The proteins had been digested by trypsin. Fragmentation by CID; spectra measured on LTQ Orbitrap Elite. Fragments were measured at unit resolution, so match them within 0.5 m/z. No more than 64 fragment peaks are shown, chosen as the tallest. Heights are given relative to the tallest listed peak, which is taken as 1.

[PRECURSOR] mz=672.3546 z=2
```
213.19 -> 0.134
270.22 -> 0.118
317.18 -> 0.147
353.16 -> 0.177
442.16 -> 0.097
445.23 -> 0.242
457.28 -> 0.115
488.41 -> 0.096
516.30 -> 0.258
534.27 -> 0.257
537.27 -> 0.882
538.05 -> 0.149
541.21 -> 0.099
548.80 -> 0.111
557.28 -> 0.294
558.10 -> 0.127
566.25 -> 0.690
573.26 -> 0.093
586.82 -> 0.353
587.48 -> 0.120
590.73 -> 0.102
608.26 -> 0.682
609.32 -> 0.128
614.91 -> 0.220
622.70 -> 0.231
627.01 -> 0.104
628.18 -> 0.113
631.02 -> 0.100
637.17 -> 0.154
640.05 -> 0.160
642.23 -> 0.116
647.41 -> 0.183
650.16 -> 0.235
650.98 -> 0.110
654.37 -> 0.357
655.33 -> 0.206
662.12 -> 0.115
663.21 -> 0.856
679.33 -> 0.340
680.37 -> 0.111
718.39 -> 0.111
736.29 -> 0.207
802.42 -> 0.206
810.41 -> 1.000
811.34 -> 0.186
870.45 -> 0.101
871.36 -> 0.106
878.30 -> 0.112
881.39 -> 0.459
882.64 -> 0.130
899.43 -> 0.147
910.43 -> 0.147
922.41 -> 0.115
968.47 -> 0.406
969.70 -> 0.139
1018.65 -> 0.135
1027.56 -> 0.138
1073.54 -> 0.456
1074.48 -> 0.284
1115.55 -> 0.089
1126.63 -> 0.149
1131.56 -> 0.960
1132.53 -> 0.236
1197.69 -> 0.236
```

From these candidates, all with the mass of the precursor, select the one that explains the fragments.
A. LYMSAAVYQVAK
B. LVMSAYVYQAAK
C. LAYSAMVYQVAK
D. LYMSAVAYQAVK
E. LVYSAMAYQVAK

E
Matched b and y ion counts: 11 for A, 7 for B, 9 for C, 10 for D and 16 for E.

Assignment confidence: 99%
Identified fragments: 213.19 is b2, 317.18 is y3, 445.23 is y4 or b4-H2O, 516.30 is b5-H2O, 534.27 is b5, 566.25 is y10 2+, 608.26 is y5, 609.32 is y5 13C, 663.21 is p-H2O 2+, 679.33 is y6, 680.37 is y6 13C, 718.39 is b7-H2O, 736.29 is b7, 810.41 is y7, 811.34 is y7 13C, 871.36 is a8, 881.39 is y8, 899.43 is b8, 968.47 is y9, 1027.56 is b9, 1126.63 is b10, 1131.56 is y10, 1132.53 is y10 13C, 1197.69 is b11